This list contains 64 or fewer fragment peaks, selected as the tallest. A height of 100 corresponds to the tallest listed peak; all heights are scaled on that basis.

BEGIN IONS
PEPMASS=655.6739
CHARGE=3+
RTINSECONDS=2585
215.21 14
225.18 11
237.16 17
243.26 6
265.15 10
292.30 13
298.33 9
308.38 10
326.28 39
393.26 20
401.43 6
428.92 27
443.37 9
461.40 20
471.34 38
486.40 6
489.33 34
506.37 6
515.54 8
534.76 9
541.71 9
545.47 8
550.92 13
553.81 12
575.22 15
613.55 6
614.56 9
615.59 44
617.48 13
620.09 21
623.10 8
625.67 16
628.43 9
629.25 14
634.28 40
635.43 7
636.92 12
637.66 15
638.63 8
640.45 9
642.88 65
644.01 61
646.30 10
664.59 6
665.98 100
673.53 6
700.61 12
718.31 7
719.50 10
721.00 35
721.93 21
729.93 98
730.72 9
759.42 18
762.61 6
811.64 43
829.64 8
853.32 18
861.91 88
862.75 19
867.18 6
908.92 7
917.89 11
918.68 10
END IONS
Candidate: ELTYQTEEDRK(cam)NILR
Confidence in the match: 0.45
Close rivals: ELTYQTEEDRK(cam)NLLR (confidence 0.45)
Neutral mass: 1964.000 Da
Annotated peaks (first sequence): y3 (401.43) | y5 (700.61) | y6(2+) (428.92) | y7(2+) (486.40) | y8(2+) (550.92) | y9(2+) (615.59) | y10(2+) (665.98) | y11(2+) (729.93) | y12(2+) (811.64) | y13(2+) (861.91) | y13(3+) (575.22) | b2 (243.26) | b2-H2O (225.18) | b6-H2O (718.31) | a2 (215.21)

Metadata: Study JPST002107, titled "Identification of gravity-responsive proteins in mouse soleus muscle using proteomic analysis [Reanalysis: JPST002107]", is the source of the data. Sample: Mus musculus. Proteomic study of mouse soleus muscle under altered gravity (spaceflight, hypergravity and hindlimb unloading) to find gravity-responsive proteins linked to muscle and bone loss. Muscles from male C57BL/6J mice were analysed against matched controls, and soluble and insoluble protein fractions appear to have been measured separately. The digestion used trypsin. Run on LTQ Orbitrap Elite, fragmented with CID. Fragments were measured at unit resolution, so match them within 0.5 m/z.